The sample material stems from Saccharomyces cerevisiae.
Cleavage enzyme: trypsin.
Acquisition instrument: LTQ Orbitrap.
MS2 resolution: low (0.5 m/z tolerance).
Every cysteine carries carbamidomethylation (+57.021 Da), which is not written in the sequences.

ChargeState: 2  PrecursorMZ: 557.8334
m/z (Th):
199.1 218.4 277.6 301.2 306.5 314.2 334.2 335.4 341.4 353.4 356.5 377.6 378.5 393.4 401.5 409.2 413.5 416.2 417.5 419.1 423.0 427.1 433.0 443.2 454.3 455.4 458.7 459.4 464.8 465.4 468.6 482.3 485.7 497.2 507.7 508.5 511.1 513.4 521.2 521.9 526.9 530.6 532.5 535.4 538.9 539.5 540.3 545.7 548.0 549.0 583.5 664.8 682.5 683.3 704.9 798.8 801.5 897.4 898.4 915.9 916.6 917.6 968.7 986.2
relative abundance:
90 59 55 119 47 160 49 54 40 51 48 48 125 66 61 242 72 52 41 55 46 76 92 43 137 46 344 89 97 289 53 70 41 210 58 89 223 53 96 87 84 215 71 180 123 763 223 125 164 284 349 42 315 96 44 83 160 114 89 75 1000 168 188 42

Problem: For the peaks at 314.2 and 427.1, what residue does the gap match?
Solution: The gap equals 112.9 and corresponds to leucine or isoleucine (L/I), which has a residue mass of 113.1.

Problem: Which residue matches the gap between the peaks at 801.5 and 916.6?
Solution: They sit 115.1 apart, and that matches aspartate (D) (residue mass 115.0).

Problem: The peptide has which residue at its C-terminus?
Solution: It is lysine (K).

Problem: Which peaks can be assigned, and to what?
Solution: 199.1 -> b2, 314.2 -> b3, 409.2 -> b4-H2O, 416.2 -> y4-NH3, 427.1 -> b4, 458.7 -> y8++, 508.5 -> y9++ or b5-H2O, 549.0 -> p-H2O++, 682.5 -> b6, 683.3 -> b6 isotope, 801.5 -> y7, 916.6 -> y8, 917.6 -> y8 isotope, 968.7 -> b9

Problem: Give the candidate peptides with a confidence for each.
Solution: VVDLVRQASK [0.98]

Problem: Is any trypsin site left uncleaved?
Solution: Missed after R6; count 1.

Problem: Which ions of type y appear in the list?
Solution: y7 and y8.